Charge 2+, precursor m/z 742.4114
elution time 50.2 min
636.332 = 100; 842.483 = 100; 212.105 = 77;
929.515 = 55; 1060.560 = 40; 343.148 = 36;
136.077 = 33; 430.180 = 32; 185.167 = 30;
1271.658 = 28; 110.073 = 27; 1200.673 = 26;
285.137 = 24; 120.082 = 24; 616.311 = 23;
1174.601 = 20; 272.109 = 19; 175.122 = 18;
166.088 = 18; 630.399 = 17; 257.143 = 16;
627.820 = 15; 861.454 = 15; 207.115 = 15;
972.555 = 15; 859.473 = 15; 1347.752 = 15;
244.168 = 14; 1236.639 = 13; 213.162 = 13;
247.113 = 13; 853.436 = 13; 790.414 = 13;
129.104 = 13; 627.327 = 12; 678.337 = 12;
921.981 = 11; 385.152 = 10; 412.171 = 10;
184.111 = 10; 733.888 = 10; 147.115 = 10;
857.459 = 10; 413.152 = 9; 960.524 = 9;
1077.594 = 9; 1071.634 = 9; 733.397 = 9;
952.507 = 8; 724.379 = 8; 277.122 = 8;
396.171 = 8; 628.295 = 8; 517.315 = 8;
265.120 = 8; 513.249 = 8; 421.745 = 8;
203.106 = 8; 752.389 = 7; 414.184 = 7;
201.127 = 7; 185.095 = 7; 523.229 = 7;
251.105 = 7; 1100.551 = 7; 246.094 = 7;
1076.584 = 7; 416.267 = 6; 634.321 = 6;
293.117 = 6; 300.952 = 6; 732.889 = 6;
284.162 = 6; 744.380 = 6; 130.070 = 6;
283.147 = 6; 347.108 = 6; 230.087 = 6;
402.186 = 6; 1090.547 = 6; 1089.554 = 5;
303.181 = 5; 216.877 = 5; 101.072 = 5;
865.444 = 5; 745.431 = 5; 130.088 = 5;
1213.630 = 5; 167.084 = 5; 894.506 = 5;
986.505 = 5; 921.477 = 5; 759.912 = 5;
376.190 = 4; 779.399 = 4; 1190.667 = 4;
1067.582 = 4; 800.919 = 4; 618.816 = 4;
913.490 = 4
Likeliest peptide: LVPNMSPDLTLQR
Probability correct: 99%
Chemical formula: C64H110N18O20S | Calculated mass: 1482.7864 Da | Mass error: +14.7 ppm | Explained intensity: 40% | Backbone bonds with an ion: 11 of 12 | Precursor neutral mass: 1482.808 Da | Order not fixed by the main ion series: L1-V2
Peak assignments: imm(Q) (101.072), y1 (175.122), a2 (185.167), b2 (213.162), y2 (303.181), int PNM (343.148), y3 (416.267), y7++ (421.745), int PNMS (430.180), y4 (517.315), y11-H2O++ (627.327), y11-NH3++ (627.820), y5 (630.399), y11++ (636.332), parent-H2O++ (733.397), y6 (745.431), y7 (842.483), y8 (929.515), y9 (1060.560), y10 (1174.601), y11 (1271.658)
Probably co-isolated: HFEVISIENLQR, charge 2, m/z 742.90; its peaks: b2 (285.137), b3 (414.184), b4 (513.249), y7 (859.473), y8 (972.555), y9 (1071.634), y10 (1200.673)

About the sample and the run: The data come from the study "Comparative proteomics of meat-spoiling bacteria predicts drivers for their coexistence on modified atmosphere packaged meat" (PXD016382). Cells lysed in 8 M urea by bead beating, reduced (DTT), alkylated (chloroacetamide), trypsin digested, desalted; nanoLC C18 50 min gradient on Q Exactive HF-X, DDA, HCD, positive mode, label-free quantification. Sample conditions: material: bacterial cells; medium: meat simulation medium; time: exponential growth phase. Proteolytic enzyme: trypsin. Acquired on Q Exactive HF-X with HCD.